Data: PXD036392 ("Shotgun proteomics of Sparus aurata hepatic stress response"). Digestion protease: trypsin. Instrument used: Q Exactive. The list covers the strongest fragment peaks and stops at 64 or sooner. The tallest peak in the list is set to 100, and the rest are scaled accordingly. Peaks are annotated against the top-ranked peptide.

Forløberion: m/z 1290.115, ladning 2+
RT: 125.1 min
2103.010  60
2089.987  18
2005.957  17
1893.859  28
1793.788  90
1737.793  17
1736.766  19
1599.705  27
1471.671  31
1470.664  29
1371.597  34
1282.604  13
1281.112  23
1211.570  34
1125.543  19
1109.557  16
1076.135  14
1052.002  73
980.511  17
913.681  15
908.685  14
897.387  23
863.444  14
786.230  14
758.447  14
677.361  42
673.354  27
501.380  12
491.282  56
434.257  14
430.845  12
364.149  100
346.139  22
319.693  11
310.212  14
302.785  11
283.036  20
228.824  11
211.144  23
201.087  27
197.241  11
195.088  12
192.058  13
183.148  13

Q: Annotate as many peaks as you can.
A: int. LP-CO 183.15, int. GH 195.09, b2 201.09, int. LP 211.14, int. PLV 310.21, b3-H2O 346.14, b3 364.15, y4 434.26, y5 491.28, y6 677.36, y7 863.44, y16(2+) 897.39, b9 980.51, y19(2+) 1052.00, b10 1109.56, y11 1211.57, parent-H2O(2+) 1281.11, y12 1371.60, y13 1470.66, y13 isotope 1471.67, y14 1599.71, y15 1736.77, y16 1793.79, y18 2005.96, y19 2103.01

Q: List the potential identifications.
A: EAYLPLVGHEVC(+57.02)SSSSWWGSTVK
ID confidence: 99%

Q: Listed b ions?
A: b2, b3, b9 and b10.

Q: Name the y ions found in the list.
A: y4, y5, y6, y7, y11, y12, y13, y14, y15, y16, y18 and y19.

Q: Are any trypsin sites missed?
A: Missed sites: 0.

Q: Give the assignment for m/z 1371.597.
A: m/z 1371.597: y12, the last 12 residues (CSSSSWWGSTVK), charge 1+.